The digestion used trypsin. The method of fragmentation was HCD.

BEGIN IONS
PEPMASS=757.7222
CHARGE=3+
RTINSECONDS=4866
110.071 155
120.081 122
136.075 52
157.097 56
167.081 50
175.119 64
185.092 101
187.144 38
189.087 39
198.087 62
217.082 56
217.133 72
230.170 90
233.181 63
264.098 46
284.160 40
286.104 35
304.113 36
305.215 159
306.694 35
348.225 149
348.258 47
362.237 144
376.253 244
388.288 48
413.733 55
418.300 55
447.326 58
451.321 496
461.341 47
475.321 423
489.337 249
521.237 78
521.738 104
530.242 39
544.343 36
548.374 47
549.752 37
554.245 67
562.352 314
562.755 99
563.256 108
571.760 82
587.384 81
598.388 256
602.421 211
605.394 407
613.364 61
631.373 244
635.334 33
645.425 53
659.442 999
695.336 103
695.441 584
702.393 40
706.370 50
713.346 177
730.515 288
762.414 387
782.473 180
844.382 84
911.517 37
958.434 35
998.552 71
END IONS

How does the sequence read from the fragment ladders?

Taking the precursor at m/z 757.7222 with its charge of 3+, we get a neutral mass of 2270.145 Da.

y series, C-terminal end first, starting from the mass of water plus a proton (19.018):
y1 451.321: +432.303 = K(+304.21)
y2 598.388: +147.067 = F
y3 695.441: +97.053 = P
y4 782.473: +87.032 = S
y5 911.517: +129.044 = E
y6 998.552: +87.035 = S
Delta mass, final y ion to intact peptide (MH+): 1272.60 = residues not identified by this step

The b series is read from the N-terminus and starts from a proton (1.007):
b1 362.237: +361.230 = G with the terminal +304.21
b2 475.321: +113.084 = L/I
b3 562.352: +87.031 = S
b4 713.346: +150.994 = C(+47.98)
b5 844.382: +131.036 = M
b6 958.434: +114.052 = N

The complement of y 998.552 lies 315.17 from b 958.434: residues not identified by this step

These steps get as far as [TMTpro]-GLSC[Trioxidation]MN(315.17 Da)SESPFK[TMTpro], leaving the gaps open. L is written for L/I.

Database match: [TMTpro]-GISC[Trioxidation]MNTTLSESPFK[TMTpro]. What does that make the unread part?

315.17: TTL, 315.179 by calculation
Its calculated mass is 2270.142 Da, and the precursor gives 2270.145.

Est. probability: 0.90
Peak annotations: 451.321 is y1 | 598.388 is y2 | 695.441 is y3 | 348.225 is y3²⁺ | 782.473 is y4 | 911.517 is y5 | 998.552 is y6 | 362.237 is b1 | 475.321 is b2 | 562.352 is b3 | 713.346 is b4 | 844.382 is b5 | 958.434 is b6 | 544.343 is b3-H2O | 695.336 is b4-H2O | 447.326 is a2 | 286.104 is int SES-H2O | 304.113 is int SES | 120.081 is imm. F | 305.215 is whole tag